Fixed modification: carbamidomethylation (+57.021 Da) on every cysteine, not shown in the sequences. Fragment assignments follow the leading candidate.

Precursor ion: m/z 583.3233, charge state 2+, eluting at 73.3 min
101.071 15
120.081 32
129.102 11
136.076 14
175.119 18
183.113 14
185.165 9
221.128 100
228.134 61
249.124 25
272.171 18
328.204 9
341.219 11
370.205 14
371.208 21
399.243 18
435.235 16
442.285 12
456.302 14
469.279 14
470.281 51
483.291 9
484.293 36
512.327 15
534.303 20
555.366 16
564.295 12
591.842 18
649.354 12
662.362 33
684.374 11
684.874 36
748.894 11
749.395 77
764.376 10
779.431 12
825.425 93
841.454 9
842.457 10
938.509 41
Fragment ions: a2 at 101.071, imm(Y) at 136.076, y1 at 175.119, b3 at 228.134, y2 at 272.171, b4 at 341.219, y3 at 435.235, y4 at 534.303, y5 at 662.362, y6 at 825.425, y7 at 938.509
Possible identities: {"GAVIYQVYPR": "firm, 99%"}
Mods: none
Formula: C55H84N14O14
Theoretical neutral mass: 1164.6291 Da
Precursor error: +2.5 ppm
Bond coverage: 7 of 9
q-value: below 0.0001
Observed mass: 1164.632 Da
Order not fixed by the main ion series: G1-V3

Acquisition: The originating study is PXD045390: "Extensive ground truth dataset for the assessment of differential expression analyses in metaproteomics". Enzymatic digestion was performed using trypsin. The spectra come from Orbitrap Exploris 480, and fragmentation was by HCD.